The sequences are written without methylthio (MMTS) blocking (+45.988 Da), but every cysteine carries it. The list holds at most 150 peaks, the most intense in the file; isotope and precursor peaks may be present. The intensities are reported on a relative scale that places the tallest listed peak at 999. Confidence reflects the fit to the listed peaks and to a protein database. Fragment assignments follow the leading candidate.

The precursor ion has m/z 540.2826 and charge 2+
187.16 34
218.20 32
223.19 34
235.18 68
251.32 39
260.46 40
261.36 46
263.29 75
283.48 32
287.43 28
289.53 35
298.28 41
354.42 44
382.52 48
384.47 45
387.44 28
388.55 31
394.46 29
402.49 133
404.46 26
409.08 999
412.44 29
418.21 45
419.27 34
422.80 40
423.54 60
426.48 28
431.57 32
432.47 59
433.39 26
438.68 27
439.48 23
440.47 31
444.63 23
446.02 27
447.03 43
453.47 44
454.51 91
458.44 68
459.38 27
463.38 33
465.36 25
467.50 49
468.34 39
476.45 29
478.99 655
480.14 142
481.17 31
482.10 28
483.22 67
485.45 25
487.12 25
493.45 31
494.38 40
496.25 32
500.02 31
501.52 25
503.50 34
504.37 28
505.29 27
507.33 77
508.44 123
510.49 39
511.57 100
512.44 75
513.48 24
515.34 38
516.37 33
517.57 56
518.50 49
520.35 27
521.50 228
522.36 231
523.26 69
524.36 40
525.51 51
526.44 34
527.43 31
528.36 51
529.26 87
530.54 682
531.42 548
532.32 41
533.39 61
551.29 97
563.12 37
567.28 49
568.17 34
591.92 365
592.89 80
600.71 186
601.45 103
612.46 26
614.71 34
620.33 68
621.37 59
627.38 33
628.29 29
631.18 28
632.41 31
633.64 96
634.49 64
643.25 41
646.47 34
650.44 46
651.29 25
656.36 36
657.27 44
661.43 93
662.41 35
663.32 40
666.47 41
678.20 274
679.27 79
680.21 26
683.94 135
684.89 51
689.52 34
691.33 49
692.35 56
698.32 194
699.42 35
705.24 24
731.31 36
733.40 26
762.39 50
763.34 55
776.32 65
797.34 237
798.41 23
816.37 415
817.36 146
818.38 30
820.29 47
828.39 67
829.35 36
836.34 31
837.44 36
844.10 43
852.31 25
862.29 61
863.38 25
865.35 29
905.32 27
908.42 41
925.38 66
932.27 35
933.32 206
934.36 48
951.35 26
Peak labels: y5+ at 551.29 | y6+ +M(ox) at 698.32 | y7+ +V at 797.34 | b5+ at 529.26 | b7+ +AG at 657.27 | b8+ +Y at 820.29 | b9+ +L at 933.32 | y6+ 13C at 699.42 | y7+ 13C at 798.41 | b9+ 13C at 934.36
Possible identities:
* GPQVM(ox)AGYLK (99%)
Modifications: oxidation on M5 | Molecular formula: C48H78N12O14S | Monoisotopic mass: 1078.5481 Da | Matched intensity: 9% | Protein: Luciferin 4-monooxygenase (BEMITA_LOCUS5284, A0A9P0A814) | Position in protein: 376-385 | Precursor neutral mass: 1078.551 Da | Order taken from the database: G1-Q3, A6-G7

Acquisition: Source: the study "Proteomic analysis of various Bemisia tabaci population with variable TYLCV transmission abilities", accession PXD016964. The sample is from Bemisia tabaci. The protein sample was treated with trypsin for digestion. Mass spectrometer used: LTQ Orbitrap Velos. Expect fragment mass errors of up to 0.5 m/z.